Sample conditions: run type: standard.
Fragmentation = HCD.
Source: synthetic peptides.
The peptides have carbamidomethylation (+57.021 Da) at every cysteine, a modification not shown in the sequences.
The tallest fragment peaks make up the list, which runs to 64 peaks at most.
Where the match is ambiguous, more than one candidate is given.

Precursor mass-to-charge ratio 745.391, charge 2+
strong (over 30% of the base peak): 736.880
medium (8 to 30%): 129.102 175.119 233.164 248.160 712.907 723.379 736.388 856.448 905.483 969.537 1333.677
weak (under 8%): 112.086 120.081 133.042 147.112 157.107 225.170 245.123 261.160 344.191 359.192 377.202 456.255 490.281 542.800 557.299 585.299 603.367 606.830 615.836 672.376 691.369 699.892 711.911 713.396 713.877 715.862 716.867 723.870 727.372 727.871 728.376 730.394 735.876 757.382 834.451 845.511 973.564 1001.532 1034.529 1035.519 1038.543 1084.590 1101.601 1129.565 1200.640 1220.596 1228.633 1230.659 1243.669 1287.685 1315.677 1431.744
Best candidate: RLGEEATVLCVSR - 99%
PTMs: only the fixed ones
Calculated monoisotopic mass: 1488.7719 Da
Cleavages seen: 11 of 12
Measured neutral mass: 1488.767 Da
Peaks accounted for:
112.086,Imm-R-NH3
133.042,Imm-C(cam)
157.107,y1-H2O
175.119,y1
245.123,y2-NH3
344.191,y3-NH3
456.255,b4
585.299,b5
736.388,parent-H2O²⁺
736.880,parent-NH3²⁺
757.382,b7
834.451,y7
856.448,b8
905.483,y8
969.537,b9
1034.529,y9
1129.565,b10
1200.640,a11
1220.596,y11
1228.633,b11
1315.677,b12
1333.677,y12